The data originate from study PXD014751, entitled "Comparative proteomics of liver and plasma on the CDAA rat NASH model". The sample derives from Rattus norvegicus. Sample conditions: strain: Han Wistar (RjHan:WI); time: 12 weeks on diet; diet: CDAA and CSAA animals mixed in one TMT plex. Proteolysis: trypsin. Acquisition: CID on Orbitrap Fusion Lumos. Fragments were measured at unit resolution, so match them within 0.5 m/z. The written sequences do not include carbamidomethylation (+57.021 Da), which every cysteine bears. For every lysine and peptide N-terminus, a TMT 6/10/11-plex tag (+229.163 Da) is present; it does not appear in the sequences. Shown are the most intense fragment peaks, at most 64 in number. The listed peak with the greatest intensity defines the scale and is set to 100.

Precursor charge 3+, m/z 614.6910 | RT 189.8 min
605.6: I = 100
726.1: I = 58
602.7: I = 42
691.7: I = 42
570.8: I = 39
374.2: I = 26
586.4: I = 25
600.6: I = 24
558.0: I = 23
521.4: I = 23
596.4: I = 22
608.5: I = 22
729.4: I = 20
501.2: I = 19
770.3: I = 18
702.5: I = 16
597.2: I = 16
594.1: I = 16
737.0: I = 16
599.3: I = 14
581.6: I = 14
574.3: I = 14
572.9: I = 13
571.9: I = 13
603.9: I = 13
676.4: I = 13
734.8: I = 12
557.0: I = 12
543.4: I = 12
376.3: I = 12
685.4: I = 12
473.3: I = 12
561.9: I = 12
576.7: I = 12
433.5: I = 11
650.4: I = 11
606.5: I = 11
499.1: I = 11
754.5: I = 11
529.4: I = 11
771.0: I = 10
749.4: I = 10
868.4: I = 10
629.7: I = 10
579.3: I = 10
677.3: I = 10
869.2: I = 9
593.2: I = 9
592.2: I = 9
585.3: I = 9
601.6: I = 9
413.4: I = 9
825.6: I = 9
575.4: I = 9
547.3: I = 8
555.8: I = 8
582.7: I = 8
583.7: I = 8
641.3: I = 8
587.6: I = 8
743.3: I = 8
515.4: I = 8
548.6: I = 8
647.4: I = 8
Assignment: IGLAGLATDVQTVAQR (0.90)
Modified residues: only the fixed ones
Elemental formula: C77[13C]4H141N22[15N]O25
Calculated monoisotopic mass: 1841.0574 Da
Error: -3.4 ppm
Share of listed intensity explained: 22%
Bond coverage: 8 of 15
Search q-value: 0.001
Neutral mass: 1841.051 Da
Termini: one end was not made by the enzyme
Matched peaks: 374.2 (y3), 473.3 (y4), 521.4 (b9++), 570.8 (b10++), 574.3 (y5), 641.3 (b5), 685.4 (b12++ or y6-NH3), 702.5 (y6), 726.1 (b13-H2O++), 754.5 (b6), 825.6 (b7)